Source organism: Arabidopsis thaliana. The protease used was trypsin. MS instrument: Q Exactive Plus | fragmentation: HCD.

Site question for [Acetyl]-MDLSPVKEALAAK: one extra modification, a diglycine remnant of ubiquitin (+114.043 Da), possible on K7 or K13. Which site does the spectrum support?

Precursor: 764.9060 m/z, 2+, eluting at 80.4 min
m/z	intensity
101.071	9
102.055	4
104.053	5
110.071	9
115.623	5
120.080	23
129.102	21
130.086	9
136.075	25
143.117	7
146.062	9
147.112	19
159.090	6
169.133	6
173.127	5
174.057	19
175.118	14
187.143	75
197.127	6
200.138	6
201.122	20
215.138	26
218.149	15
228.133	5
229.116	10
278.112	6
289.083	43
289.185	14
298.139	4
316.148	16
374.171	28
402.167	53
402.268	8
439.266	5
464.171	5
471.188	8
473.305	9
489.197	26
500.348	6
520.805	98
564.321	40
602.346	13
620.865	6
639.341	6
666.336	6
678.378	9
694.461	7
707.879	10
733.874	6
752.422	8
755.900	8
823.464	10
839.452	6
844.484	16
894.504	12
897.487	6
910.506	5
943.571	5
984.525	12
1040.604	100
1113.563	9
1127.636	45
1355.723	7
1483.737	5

Checked against y1 at 147.112, y2 at 218.149 and y3 at 289.185: K7 fits, no fit for K13. Assigned site K7: [Acetyl]-MDLSPVK[GG]EALAAK.

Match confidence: secure
Peak identities: [(1040.604, "y9"), (520.805, "y9++"), (402.167, "b3"), (1127.636, "y10"), (289.083, "b2"), (564.321, "y10++"), (374.171, "a3"), (489.197, "b4"), (129.102, "y1-H2O"), (201.122, "y2-NH3"), (147.112, "y1"), (174.057, "b1"), (844.484, "y7"), (316.148, "int(DLS)"), (218.149, "y2"), (289.185, "y3"), (602.346, "y6"), (229.116, "int(DL)"), (473.305, "y5"), (146.062, "a1"), (130.086, "y1-NH3"), (678.378, "y12++"), (752.422, "int(PVK[GG]EAL)"), (471.188, "b4-H2O"), (402.268, "y4"), (755.900, "p-H2O++"), (200.138, "y2-H2O"), (197.127, "int(PV)"), (639.341, "int(PVK[GG]EA)"), (169.133, "int(PV-CO)"), (620.865, "y11++"), (104.053, "M immonium"), (439.266, "int(PVK[GG])"), (298.139, "int(DLS-H2O)"), (102.055, "E immonium")]